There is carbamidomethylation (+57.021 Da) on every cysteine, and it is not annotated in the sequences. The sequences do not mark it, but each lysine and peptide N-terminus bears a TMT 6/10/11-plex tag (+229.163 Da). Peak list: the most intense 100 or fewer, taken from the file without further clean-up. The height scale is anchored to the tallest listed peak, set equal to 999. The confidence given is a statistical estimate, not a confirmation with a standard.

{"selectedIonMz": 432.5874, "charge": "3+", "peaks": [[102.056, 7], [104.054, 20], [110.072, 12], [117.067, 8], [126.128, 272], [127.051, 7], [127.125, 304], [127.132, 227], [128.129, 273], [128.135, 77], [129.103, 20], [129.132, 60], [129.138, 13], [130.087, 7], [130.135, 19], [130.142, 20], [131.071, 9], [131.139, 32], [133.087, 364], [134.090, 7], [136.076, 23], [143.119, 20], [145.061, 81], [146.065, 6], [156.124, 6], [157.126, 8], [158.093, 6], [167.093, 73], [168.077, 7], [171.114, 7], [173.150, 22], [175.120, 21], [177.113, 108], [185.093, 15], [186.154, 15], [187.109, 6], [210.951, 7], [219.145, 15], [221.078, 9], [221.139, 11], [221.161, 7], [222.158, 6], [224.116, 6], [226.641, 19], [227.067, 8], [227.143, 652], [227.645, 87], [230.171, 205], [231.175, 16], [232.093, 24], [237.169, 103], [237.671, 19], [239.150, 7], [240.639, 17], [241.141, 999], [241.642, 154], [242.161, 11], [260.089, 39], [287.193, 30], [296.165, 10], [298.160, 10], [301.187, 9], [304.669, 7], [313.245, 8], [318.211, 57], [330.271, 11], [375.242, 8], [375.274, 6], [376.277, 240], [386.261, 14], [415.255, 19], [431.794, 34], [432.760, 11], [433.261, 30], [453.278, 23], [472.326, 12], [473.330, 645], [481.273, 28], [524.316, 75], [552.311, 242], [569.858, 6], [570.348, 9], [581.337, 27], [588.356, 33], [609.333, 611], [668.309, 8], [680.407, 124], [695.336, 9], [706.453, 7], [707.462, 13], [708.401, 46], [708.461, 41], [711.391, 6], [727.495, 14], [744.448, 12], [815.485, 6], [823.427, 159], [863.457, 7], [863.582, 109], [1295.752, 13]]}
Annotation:
376.277,y1 +K
473.330,y2 +P
237.169,y2^2+
588.356,y3 +D
815.485,y5 +NI
287.193,b1 +G
481.273,b3 +GH
241.141,b3^2+
298.160,b4^2+ +N
708.401,b5 +I
823.427,b6 +D
570.348,y3-H2O
453.278,a3
680.407,a5
1295.752,parent
110.072,imm(H)
230.171,tag ion
126.128,tag reporter
127.125,tag reporter
127.132,tag reporter
128.129,tag reporter
128.135,tag reporter
129.132,tag reporter
129.138,tag reporter
130.135,tag reporter
130.142,tag reporter
131.139,tag reporter
231.175,tag ion M+1
237.671,y2^2+ M+1
241.642,b3^2+ M+1
Match: GGHNIDPK, probability 95%
Elemental formula: C51[13C]8H96N14[15N]2O16 | Backbone bonds with an ion: 6 of 7 | Organism: Cupriavidus necator | Order not fixed by the main ion series: G2-H3

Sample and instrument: Source species: Cupriavidus necator H16. Sample details: strain: H16; material: cells. Protein digestion was performed with trypsin. MS/MS acquired on Q Exactive. Multiply charged fragments may be listed at their singly charged m/z, since the data were charge-deconvoluted.